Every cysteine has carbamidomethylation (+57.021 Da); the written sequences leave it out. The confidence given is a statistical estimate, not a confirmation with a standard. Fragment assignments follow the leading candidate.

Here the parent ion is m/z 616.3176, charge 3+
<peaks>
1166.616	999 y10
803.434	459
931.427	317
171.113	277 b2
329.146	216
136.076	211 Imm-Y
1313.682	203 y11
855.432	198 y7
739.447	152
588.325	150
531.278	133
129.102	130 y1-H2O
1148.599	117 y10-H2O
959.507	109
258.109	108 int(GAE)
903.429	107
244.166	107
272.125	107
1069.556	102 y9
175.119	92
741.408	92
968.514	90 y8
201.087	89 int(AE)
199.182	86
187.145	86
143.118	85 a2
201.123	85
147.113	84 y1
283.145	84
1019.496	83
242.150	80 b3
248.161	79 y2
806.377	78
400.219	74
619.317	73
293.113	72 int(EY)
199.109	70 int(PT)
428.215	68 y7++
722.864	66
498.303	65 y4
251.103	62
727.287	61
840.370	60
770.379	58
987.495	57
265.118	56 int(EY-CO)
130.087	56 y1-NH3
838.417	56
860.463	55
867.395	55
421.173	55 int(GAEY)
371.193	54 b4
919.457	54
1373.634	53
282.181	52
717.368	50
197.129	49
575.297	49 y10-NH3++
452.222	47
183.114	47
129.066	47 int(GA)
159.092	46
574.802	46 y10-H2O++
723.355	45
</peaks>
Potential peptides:
- LGAEYFPTINNEHLTK, 0.99
Modifications: none
Calculated mass: 1845.9261 Da
Precursor mass error: +2.6 ppm
Bond coverage: 11 of 15
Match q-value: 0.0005
Organism: Sordaria macrospora
Neutral mass: 1845.931 Da
Residues the ladder does not order: L1-G2, N10-E12, H13-L14

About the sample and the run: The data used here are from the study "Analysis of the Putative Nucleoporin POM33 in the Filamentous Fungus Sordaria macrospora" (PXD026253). Biological source: Sordaria macrospora. Sample conditions: material: mycelium; medium: biomalt maize medium (BMM), liquid; time: 3 days growth; extract: anti-TagRFP-T pulldown, in-gel tryptic digest. The proteins were cleaved with trypsin. Acquired on Q Exactive HF. Multiply charged fragments may be listed at their singly charged m/z, since the data were charge-deconvoluted.